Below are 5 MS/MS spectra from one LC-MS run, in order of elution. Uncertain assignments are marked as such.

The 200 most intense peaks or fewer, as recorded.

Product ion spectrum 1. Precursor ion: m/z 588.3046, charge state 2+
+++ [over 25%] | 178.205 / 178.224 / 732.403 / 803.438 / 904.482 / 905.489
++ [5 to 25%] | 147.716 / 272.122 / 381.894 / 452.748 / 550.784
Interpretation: DGVTAK[GG]DVTR, 90%
Chemical formula: C47H82N16O19; Measured neutral mass: 1174.595 Da
Annotated peaks: y5 732.403, y6 +A 803.438, y7 +T 904.482, y7 2+ 452.748, b3 +DGV 272.122, y7 isotope 905.489

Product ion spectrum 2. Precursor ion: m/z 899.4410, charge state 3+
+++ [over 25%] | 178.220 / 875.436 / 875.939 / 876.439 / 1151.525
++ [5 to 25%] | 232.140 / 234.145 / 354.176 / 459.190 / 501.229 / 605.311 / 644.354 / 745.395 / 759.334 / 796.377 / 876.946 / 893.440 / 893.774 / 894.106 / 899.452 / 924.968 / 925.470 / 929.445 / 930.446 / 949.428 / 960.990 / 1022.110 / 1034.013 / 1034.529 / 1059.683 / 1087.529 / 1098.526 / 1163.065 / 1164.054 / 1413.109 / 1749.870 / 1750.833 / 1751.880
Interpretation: EK[GG]EEFAVPENSSVQQFKEEISK, 90%
Chemical formula: C117H182N30O43; Measured neutral mass: 2695.301 Da
Annotated peaks: y2 +SK 234.145, y5 +EEI 605.311, y15 1749.870, y15 2+ 875.436, y16 2+ +V 924.968, y18 2+ +FA 1034.013, y19 2+ +E 1098.526, y20 2+ +E 1163.065, b3 +EK[GG]E 501.229, b2-H2O 354.176, b5-H2O 759.334, b7-H2O 929.445, parent-H2O 3+ 893.440, y15 2+ isotope 875.939, y15 2+ 2nd isotope 876.439, y15 2+ 3rd isotope 876.946, parent-H2O 3+ isotope 893.774, parent-H2O 3+ 2nd isotope 894.106, y16 2+ isotope 925.470, b7-H2O isotope 930.446

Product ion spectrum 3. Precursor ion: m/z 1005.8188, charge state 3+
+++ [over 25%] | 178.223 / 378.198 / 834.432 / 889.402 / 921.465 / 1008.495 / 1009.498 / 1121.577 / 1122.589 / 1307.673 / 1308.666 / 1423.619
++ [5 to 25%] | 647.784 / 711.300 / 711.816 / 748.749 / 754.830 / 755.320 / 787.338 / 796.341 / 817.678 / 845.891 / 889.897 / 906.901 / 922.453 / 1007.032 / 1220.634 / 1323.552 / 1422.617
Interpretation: FC[Carbamidomethyl]K[GG]YEHDDIVSTVSVLSSGTQAVSGSK, 90%
Chemical formula: C128H203N35O47S; Measured neutral mass: 3014.435 Da
Annotated peaks: y4 378.198, y9 834.432, y10 +S 921.465, y11 +S 1008.495, y12 +L 1121.577, y13 +V 1220.634, y14 +S 1307.673, b11 2+ 754.830, b12-H2O 2+ 796.341, b13-H2O 2+ 845.891, b14-H2O 2+ 889.402, b14-H2O 2+ isotope 889.897, y11 isotope 1009.498, y12 isotope 1122.589, y14 isotope 1308.666

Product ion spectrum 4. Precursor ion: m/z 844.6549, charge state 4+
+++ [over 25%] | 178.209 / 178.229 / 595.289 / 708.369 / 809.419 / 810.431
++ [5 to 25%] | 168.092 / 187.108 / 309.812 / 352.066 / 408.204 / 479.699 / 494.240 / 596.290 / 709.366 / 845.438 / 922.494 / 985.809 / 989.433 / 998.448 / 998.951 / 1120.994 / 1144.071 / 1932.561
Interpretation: DVPAYSQDTFK[GG]VHYENNSPFLTITSMTR, 60%
Measured neutral mass: 3374.590 Da
Annotated peaks: y4 494.240, y5 +T 595.289, y6 +I 708.369, y7 +T 809.419, y8 +L 922.494, a2 187.108, y5 isotope 596.290, y6 isotope 709.366

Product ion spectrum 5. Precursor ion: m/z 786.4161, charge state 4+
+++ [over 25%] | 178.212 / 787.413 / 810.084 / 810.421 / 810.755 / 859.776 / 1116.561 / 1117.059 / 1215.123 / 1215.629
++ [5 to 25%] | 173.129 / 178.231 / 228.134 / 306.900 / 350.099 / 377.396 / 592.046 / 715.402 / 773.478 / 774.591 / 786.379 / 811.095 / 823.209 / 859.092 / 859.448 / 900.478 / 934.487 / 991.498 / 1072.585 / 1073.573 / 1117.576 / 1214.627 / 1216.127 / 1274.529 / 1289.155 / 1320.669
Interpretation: LNQVIFPVSYNDK[GG]FYKDVLEVGELAK, 35%; else LNQVIFPVSYNDKFYKDVLEVGELAK[GG], 30%; else LNQVIFPVSYNDKFYK[GG]DVLEVGELAK, 25%
Measured neutral mass: 3141.635 Da
Annotated peaks under the best match: y10 1072.585, y15 2+ 934.487, y16 2+ +N 991.498, y18 2+ +SY 1116.561, y20 2+ +PV 1214.627, y20 3+ 810.084, y21 3+ +F 859.092, b2 +LN 228.134, b6 715.402, y20 3+ isotope 810.421, y20 3+ 2nd isotope 810.755, y20 3+ 3rd isotope 811.095, y18 2+ isotope 1117.059, y20 2+ isotope 1215.123, y20 2+ 2nd isotope 1215.629, y20 2+ 3rd isotope 1216.127

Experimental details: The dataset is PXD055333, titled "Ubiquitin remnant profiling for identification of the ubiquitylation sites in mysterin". The sample was prepared from Homo sapiens. Recorded for this sample: strain: HEK293T; material: cells; genotype: mysterin RING finger and ATPase mutant (H4014N/K2426A/K2775A) overexpression; extract: K-ε-GG ubiquitin remnant peptide enrichment. The peptides result from digestion with trypsin. Fragmentation by HCD; spectra measured on Orbitrap Fusion Lumos.